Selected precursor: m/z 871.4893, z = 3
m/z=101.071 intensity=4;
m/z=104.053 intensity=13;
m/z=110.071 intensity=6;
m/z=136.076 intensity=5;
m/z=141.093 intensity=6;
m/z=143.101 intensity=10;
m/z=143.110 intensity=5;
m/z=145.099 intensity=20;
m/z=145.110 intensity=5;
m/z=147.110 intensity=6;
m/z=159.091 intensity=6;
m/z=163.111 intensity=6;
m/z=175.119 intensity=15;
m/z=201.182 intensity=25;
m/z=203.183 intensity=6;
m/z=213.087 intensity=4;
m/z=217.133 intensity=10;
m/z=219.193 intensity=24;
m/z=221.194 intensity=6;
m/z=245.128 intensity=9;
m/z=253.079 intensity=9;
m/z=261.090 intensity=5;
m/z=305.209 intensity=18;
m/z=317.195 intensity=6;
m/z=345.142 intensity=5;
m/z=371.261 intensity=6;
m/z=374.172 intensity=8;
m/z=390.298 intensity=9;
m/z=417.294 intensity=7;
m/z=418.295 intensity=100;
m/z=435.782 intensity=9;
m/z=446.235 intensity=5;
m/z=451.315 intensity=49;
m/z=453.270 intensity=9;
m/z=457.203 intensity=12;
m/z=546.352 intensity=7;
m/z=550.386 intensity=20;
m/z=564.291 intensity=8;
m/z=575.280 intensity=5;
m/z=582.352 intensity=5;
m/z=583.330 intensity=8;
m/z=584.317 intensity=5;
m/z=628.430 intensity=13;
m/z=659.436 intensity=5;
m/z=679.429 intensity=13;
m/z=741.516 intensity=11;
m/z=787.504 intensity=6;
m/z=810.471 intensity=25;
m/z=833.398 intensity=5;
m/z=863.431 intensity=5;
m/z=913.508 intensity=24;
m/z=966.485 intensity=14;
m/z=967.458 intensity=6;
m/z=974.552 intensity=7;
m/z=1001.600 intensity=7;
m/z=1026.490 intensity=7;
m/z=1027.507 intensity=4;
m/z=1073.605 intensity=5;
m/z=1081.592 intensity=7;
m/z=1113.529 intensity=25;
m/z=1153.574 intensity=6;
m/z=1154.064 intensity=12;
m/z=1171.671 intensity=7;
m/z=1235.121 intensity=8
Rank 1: (+304.21)-IPILEMSTLTQDGVMEVK(+304.21)
P(correct): 99%
Modifications: an iTRAQ 8-plex tag on the N-terminus and an iTRAQ 8-plex tag on K18 | Precursor mass error: +1.3 ppm | Matched intensity: 42% | Bond coverage: 9 of 17 | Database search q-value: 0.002 | Source protein: Putative nucleolar GTP-binding protein 1 (C7M84_005177, A0A423TIL5) | Location: 318-335 | Precursor neutral mass: 2611.446 Da
Fragment ions:
  101.071 imm Q
  104.053 imm M
  345.142 internal TQD
  374.172 internal LEM
  390.298 a(1)
  418.295 b(1)
  451.315 y(1)
  453.270 internal PILE
  550.386 y(2)
  628.430 b(3)
  679.429 y(3)
  741.516 b(4)
  810.471 y(4)
  863.431 y(13)-NH3²⁺
  1001.600 b(6)
  1081.592 y(7)
  1171.671 b(8)-H2O

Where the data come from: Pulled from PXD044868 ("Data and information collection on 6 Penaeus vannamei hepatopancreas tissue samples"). Sample from Penaeus vannamei. Recorded for this sample: material: hepatopancreas; treatment: white spot syndrome virus infection; time: 12 h post infection. Proteolysis was carried out with trypsin. For these measurements the instrument was Q Exactive HF.